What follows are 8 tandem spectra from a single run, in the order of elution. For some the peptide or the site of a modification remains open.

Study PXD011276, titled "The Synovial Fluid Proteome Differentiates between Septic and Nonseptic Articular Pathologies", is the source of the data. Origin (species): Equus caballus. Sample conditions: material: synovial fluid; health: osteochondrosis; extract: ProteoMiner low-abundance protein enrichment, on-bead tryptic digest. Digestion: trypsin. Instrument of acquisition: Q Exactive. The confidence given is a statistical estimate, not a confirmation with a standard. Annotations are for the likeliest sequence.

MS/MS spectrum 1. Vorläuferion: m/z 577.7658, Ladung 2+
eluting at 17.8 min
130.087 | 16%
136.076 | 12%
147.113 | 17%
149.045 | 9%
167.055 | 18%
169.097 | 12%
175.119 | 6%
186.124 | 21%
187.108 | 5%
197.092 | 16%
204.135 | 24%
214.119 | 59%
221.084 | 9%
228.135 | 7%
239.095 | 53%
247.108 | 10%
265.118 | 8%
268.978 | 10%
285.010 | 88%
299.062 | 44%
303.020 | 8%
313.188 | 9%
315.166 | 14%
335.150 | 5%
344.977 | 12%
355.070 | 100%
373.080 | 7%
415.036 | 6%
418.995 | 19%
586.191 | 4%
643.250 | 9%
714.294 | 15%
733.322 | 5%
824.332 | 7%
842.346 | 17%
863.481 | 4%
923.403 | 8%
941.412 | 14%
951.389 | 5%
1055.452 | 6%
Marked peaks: 147.113 [y1], 204.135 [y2], 643.250 [y6], 842.346 [y8], 941.412 [y9], 1055.452 [y10], 214.119 [b2], 313.188 [b3], 951.389 [b9], 130.087 [y1-NH3], 187.108 [y2-NH3], 824.332 [y8-H2O], 923.403 [y9-H2O], 197.092 [b2-NH3], 186.124 [a2]
Suggested sequence: VNVQAGAC[+57.0215]EGK plus a sodium ion in place of a proton (+21.982 Da), site not determined
Confidence: high, 90%
Lower-ranked matches: none in contention
From protein: C4a anaphylatoxin (LOC100059239, A0A9L0R7H5)
Taxon: Equus caballus

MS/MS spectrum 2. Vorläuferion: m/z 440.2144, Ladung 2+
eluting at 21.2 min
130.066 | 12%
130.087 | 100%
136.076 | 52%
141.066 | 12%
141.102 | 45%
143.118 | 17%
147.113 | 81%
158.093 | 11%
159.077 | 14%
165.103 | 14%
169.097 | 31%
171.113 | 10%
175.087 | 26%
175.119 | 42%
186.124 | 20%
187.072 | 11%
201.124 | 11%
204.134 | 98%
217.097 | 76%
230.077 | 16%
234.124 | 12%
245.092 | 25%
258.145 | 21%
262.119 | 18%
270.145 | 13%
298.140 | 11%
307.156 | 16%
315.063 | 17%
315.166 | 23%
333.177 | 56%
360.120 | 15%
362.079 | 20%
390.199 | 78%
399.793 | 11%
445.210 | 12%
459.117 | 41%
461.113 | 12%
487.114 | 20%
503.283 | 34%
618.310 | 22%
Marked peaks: 147.113 [y1], 333.177 [y2], 390.199 [y3], 503.283 [y4], 618.310 [y5], 262.119 [b2], 130.087 [y1-NH3], 315.166 [y2-H2O], 245.092 [b2-NH3], 360.120 [b3-NH3], 234.124 [a2]
Suggested sequence: FNDLGE[+57.0215]K
Confidence: moderate, 70%
Lower-ranked matches: none in contention

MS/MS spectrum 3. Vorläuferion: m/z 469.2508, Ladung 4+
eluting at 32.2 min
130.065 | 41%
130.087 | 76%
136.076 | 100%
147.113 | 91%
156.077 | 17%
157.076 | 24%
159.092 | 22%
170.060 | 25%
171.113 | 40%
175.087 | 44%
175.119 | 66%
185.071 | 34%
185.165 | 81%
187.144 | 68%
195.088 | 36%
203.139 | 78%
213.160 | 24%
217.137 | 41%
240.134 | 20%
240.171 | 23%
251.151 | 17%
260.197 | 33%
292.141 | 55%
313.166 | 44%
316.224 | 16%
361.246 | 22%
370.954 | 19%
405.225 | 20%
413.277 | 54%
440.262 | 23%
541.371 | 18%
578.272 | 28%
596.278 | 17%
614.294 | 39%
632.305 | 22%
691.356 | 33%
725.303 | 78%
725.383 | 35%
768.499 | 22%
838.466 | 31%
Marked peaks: 147.113 [y1], 260.197 [y2], 361.246 [y3], 725.383 [y6], 838.466 [y7], 632.305 [b5], 130.087 [y1-NH3], 313.166 [b2-H2O], 614.294 [b5-H2O], 175.087 [a1], 292.141 [internal PGH], 405.225 [internal IPGH], 136.076 [Imm-Y], 159.092 [Imm-W]
Suggested sequence: W[+15.9949]KEATIPGHLNSYTIK
Confidence: very low, 35%
Lower-ranked matches: none in contention

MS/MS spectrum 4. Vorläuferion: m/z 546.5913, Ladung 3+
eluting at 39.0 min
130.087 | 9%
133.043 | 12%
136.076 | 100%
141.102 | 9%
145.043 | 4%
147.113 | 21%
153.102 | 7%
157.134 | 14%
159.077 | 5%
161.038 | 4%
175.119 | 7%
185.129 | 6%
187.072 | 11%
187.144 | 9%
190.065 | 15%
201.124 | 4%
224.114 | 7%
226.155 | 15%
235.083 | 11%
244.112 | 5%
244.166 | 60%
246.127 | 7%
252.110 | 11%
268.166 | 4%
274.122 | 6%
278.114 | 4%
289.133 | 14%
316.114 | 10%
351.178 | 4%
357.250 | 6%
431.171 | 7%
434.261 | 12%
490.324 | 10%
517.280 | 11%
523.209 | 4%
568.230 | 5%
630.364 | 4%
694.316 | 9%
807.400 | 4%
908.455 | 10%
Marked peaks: 147.113 [y1], 244.166 [y2], 357.250 [y3], 517.280 [y4], 630.364 [y5], 431.171 [b3], 568.230 [b4], 130.087 [y1-NH3], 226.155 [y2-H2O], 190.065 [a1], 289.133 [a2], 224.114 [internal NH-CO], 246.127 [internal LC[+57.0215]-CO], 252.110 [internal NH], 274.122 [internal LC[+57.0215]], 278.114 [internal YGG], 351.178 [internal VNH], 133.043 [Imm-C(cam)], 136.076 [Imm-Y]
Suggested sequence: [+57.0215]-C[+57.0215]VNHYGGYLC[+57.0215]LPK
Confidence: moderate, 65%
Lower-ranked matches: none in contention

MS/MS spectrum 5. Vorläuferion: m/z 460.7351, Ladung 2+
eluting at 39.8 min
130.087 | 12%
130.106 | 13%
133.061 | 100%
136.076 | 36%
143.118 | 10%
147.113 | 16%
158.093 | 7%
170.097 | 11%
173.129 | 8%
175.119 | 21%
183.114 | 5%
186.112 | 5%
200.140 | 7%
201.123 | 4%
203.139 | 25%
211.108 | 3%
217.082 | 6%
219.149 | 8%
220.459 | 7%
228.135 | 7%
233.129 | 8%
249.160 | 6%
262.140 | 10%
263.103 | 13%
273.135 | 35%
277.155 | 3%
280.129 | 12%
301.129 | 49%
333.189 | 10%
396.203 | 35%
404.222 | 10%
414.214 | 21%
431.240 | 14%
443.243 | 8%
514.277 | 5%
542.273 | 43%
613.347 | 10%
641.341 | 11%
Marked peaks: 133.061 [y1], 280.129 [y2], 301.129 [b2], 414.214 [b3], 542.273 [b4], 641.341 [b5], 263.103 [y2-NH3], 396.203 [b3-H2O], 273.135 [a2], 514.277 [a4], 613.347 [a5], 200.140 [internal QV-CO], 228.135 [internal QV], 249.160 [internal YL-CO], 277.155 [internal YL], 136.076 [Imm-Y]
Suggested sequence: HYLQVFN
Confidence: high, 95%
Lower-ranked matches: none in contention
Mods: none
Molecular formula: C44H61N11O11
Theoretical neutral mass: 919.4552 Da
Cleavages seen: 5 of 6
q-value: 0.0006
From protein: Ceruloplasmin (CP, F6PQ46)
Taxon: Equus caballus
Order not shown by the fragments: H1-Y2

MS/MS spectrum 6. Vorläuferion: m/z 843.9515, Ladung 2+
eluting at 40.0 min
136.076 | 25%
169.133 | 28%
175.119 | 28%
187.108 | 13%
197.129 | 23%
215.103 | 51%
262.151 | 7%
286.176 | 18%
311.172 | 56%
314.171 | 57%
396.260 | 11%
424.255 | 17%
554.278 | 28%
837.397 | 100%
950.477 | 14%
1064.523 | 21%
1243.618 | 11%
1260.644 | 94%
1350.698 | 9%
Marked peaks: 175.119 [y1], 554.278 [y4], 837.397 [y7], 950.477 [y8], 1064.523 [y9], 1260.644 [y11], 215.103 [b2], 314.171 [b3], 1243.618 [y11-NH3], 187.108 [a2], 286.176 [a3], 169.133 [internal PV-CO], 197.129 [internal PV], 311.172 [internal PVN], 424.255 [internal LPVN]
Suggested sequence: VDVLPVNLPGEH[+57.0215]GQR
Confidence: moderate, 70%
Lower-ranked matches: none in contention

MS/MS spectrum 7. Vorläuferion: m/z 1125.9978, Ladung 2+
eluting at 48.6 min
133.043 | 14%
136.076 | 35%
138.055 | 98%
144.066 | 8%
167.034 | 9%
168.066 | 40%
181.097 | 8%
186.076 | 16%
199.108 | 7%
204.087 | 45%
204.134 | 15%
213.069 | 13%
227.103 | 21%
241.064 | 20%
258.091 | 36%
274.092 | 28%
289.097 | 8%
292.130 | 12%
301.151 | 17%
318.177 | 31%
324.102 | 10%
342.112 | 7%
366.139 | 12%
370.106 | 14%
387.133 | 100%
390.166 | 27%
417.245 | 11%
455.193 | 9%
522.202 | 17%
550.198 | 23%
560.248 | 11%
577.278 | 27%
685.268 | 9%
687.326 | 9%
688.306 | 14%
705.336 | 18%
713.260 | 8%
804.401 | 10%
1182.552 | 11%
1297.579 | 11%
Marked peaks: 204.134 [y2], 318.177 [y3], 417.245 [y4], 577.278 [y5], 705.336 [y6], 804.401 [y7], 1182.552 [y11], 1297.579 [y12], 258.091 [b2], 387.133 [b3], 550.198 [b4], 713.260 [b5], 301.151 [y3-NH3], 560.248 [y5-NH3], 688.306 [y6-NH3], 133.043 [a1], 522.202 [a4], 685.268 [a5], 199.108 [internal PE-CO], 227.103 [internal PE], 289.097 [internal QC[+57.0215]], 292.130 [internal YQ], 390.166 [internal PEY], 455.193 [internal YYQ], 136.076 [Imm-Y]
Suggested sequence: C[+57.0215]PEYYQLDGSSFVQC[+57.0215]VNGK
Confidence: moderate, 75%
Lower-ranked matches: none in contention

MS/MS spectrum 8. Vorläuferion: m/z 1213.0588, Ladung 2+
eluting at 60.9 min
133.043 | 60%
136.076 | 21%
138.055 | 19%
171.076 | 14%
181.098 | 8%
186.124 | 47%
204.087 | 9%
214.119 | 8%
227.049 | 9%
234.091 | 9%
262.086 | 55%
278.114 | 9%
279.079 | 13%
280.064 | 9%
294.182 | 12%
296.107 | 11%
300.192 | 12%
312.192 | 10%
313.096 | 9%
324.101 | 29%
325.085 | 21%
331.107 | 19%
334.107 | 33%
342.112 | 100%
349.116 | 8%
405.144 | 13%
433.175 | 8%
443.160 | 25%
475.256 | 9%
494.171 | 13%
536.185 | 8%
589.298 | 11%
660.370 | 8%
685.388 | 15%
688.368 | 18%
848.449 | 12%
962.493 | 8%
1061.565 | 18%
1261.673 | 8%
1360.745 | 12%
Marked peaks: 342.112 [y2], 443.160 [y3], 685.388 [b7], 848.449 [b8], 962.493 [b9], 1061.565 [b10], 1261.673 [b12], 1360.745 [b13], 324.101 [y2-H2O], 171.076 [b2-H2O], 294.182 [internal PTL-H2O], 300.192 [internal VSL], 312.192 [internal PTL], 331.107 [internal STC[+57.0215]-H2O], 334.107 [internal MSD], 349.116 [internal STC[+57.0215]], 405.144 [internal SDMA], 433.175 [internal VMSD], 475.256 [internal PTLY], 589.298 [internal PTLYN], 688.368 [internal PTLYNV], 133.043 [Imm-C(cam)], 136.076 [Imm-Y]
Suggested sequence: STGKPTLYNVSLVMSDMASTC[+57.0215]Y
Confidence: high, 90%
Lower-ranked matches: none in contention
Mods: carbamidomethylation on C21
Molecular formula: C103H165N25O36S3
Theoretical neutral mass: 2424.1011 Da
Cleavages seen: 8 of 21
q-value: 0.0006
From protein: Ig mu chain C region (IGHM, A0A9L0S925)
Taxon: Equus caballus
Order not shown by the fragments: S1-L7, S11-L12, M14-S19, C21-Y22